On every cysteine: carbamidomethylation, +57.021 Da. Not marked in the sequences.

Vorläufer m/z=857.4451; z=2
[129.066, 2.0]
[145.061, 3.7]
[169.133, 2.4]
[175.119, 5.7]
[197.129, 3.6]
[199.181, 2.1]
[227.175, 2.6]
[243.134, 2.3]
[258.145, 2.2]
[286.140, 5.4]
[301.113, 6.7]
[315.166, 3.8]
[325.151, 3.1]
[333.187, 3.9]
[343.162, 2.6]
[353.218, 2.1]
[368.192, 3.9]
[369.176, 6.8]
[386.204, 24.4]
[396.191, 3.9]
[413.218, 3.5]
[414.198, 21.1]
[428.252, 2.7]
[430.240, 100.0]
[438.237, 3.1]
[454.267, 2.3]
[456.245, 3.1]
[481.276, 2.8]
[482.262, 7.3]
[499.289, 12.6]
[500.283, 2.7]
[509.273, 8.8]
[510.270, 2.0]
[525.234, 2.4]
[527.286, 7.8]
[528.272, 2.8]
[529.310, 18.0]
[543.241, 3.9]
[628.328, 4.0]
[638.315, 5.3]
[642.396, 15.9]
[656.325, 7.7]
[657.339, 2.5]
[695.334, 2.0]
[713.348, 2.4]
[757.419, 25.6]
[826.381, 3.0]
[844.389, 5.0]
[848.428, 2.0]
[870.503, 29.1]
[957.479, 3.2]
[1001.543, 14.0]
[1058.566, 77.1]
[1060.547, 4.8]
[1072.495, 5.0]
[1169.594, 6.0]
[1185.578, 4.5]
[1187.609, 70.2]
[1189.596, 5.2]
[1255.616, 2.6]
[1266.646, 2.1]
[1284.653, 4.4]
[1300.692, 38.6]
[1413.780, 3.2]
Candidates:
- AGN(+0.98)GLLEGMLDLVPSAR [firm, 98%]
Formula: C73H124N20O25S
Precursor error: -0.6 ppm
Bond coverage: 13 of 16
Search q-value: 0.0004
Observed mass: 1712.876 Da
Order not shown by the fragments: A1-G2, N3-G4, S15-A16
Marked peaks:
[129.066, 2.0] "b2"
[145.061, 3.7] "unknown"
[169.133, 2.4] "int. VP-CO"
[175.119, 5.7] "y1"
[197.129, 3.6] "int. VP"
[199.181, 2.1] "int. LL-CO"
[227.175, 2.6] "int. LL"
[243.134, 2.3] "int. LE"
[258.145, 2.2] "unknown"
[286.140, 5.4] "int. N(+0.98)GL"
[301.113, 6.7] "b4"
[315.166, 3.8] "unknown"
[325.151, 3.1] "unknown"
[333.187, 3.9] "y3"
[343.162, 2.6] "int. GN(+0.98)GL"
[353.218, 2.1] "unknown"
[368.192, 3.9] "unknown"
[369.176, 6.8] "unknown"
[386.204, 24.4] "a5"
[396.191, 3.9] "b5-H2O"
[413.218, 3.5] "y4-NH3"
[414.198, 21.1] "b5"
[428.252, 2.7] "unknown"
[430.240, 100.0] "y4"
[438.237, 3.1] "unknown"
[454.267, 2.3] "unknown"
[456.245, 3.1] "unknown"
[481.276, 2.8] "unknown"
[482.262, 7.3] "unknown"
[499.289, 12.6] "a6"
[500.283, 2.7] "unknown"
[509.273, 8.8] "b6-H2O"
[510.270, 2.0] "unknown"
[525.234, 2.4] "unknown"
[527.286, 7.8] "b6"
[528.272, 2.8] "unknown"
[529.310, 18.0] "y5"
[543.241, 3.9] "unknown"
[628.328, 4.0] "a7"
[638.315, 5.3] "b7-H2O"
[642.396, 15.9] "y6"
[656.325, 7.7] "b7"
[657.339, 2.5] "unknown"
[695.334, 2.0] "b8-H2O"
[713.348, 2.4] "b8"
[757.419, 25.6] "y7"
[826.381, 3.0] "b9-H2O"
[844.389, 5.0] "b9"
[848.428, 2.0] "unknown"
[870.503, 29.1] "y8"
[957.479, 3.2] "b10"
[1001.543, 14.0] "y9"
[1058.566, 77.1] "y10"
[1060.547, 4.8] "unknown"
[1072.495, 5.0] "b11"
[1169.594, 6.0] "y11-H2O"
[1185.578, 4.5] "b12"
[1187.609, 70.2] "y11"
[1189.596, 5.2] "unknown"
[1255.616, 2.6] "unknown"
[1266.646, 2.1] "b13-H2O"
[1284.653, 4.4] "b13"
[1300.692, 38.6] "y12"
[1413.780, 3.2] "y13"

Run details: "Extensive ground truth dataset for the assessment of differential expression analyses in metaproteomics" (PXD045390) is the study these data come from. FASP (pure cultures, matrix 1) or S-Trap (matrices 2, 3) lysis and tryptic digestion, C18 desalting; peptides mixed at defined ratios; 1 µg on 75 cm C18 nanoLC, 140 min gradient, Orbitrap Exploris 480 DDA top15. Protease for the digest: trypsin. The measurements used Orbitrap Exploris 480 as the mass spectrometer and HCD for fragmentation.